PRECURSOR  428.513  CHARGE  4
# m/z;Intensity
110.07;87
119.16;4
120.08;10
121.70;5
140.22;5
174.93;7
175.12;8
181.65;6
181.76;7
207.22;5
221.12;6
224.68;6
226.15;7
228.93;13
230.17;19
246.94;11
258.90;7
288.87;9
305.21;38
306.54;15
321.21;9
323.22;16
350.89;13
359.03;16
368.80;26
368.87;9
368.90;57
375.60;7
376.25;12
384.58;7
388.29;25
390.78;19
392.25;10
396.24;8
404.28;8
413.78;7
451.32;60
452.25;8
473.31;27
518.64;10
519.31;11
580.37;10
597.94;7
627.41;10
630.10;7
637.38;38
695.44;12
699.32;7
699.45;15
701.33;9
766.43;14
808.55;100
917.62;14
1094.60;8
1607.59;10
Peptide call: (tmtpro)-AK(tmtpro)HEGEK(tmtpro)
Confidence: very strong
Molecular formula: C57[13C]21H130N14[15N]6O21; Intensity explained: 45%; Cleavages seen: 6 of 6; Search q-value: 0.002; Precursor neutral mass: 1710.023 Da
Interpreted peaks:
808.55  b2
110.07  imm. H
451.32  y1
305.21  whole tag
637.38  y3
473.31  b3(2+)
766.43  y4
917.62  a3
376.25  b1
580.37  y2
452.25  y5(2+)

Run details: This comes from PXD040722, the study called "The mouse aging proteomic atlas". In terms of species, the sample is from Mus musculus. Conditions of this sample: strain: C57BL/6J; genotype: wild type; mixed in run: ages 6, 15, 24 and 30 months. Protease for the digest: trypsin. The instrument in this experiment was Orbitrap Fusion Lumos.